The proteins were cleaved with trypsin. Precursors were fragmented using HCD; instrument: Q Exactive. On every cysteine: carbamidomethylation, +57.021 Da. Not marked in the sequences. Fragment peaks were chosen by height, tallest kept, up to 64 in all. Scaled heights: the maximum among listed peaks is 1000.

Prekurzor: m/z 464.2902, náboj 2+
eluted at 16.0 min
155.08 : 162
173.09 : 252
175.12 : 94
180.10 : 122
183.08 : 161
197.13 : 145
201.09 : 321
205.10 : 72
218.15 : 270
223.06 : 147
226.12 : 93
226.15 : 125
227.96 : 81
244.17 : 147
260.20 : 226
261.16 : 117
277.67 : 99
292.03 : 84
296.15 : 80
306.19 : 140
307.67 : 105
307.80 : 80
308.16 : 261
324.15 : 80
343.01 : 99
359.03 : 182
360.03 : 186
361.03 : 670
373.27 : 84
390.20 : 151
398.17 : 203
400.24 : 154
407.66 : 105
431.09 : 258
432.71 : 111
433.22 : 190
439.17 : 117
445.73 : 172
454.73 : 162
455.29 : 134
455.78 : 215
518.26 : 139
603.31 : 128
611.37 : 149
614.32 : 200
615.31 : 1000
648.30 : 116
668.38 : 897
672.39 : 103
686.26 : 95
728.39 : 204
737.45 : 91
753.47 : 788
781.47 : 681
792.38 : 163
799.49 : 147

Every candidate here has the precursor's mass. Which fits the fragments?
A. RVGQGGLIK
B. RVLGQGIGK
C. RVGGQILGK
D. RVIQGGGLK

D; RVIQGGGLK. Tally of matched b and y ions: 5 for A, 5 for B, 4 for C and 7 for D.

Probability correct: 90%
What each peak is:
260.20  y2
277.67  b5++
306.19  b6++
455.29  prec-H2O++
455.78  prec-NH3++
611.37  b6
668.38  b7
672.39  y7
753.47  a8
781.47  b8